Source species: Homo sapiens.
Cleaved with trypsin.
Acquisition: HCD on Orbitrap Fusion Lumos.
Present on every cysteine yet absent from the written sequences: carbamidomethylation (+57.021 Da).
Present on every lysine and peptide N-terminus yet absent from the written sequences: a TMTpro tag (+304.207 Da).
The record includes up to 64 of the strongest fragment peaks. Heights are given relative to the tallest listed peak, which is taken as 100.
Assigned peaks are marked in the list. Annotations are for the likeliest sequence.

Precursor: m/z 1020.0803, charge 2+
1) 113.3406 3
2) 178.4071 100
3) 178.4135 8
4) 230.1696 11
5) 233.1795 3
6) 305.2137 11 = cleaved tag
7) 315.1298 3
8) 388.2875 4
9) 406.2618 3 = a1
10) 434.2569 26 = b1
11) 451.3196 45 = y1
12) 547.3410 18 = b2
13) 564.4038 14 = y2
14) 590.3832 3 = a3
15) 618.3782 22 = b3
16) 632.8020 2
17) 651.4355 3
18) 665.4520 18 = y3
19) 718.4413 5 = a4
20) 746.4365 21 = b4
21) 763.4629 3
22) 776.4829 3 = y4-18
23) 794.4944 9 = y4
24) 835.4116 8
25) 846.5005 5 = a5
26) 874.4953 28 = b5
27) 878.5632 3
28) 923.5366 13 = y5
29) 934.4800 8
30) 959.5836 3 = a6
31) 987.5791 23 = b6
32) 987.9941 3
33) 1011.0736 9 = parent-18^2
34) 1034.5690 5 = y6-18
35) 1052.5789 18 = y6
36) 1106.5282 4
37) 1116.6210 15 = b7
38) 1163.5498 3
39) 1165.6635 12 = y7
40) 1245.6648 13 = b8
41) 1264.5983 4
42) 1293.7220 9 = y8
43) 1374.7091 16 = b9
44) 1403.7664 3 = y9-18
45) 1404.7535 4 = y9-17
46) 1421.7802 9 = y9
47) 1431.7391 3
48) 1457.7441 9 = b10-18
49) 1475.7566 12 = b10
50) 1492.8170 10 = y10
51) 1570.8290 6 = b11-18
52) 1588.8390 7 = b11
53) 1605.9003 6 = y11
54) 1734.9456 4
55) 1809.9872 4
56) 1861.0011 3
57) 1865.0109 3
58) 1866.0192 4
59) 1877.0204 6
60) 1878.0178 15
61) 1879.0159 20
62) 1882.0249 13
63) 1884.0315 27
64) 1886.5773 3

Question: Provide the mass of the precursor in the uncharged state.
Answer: It comes to 2038.146 Da, via (m/z − 1.00728) × 2.

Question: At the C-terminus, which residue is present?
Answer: K (lysine).

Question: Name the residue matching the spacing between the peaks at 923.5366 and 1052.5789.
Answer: It works out to 129.0423, which fits glutamate (E) (residue mass 129.0426).

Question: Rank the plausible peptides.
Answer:
  ELAQQIEEETIK - 99%

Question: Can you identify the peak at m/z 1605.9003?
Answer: At m/z 1605.9003: y11, corresponding to the last 11 residues (LAQQIEEETIK), charge 1+.

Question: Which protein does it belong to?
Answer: Probable ATP-dependent RNA helicase DDX23 (DDX23, Q9BUQ8), residues 479 to 490.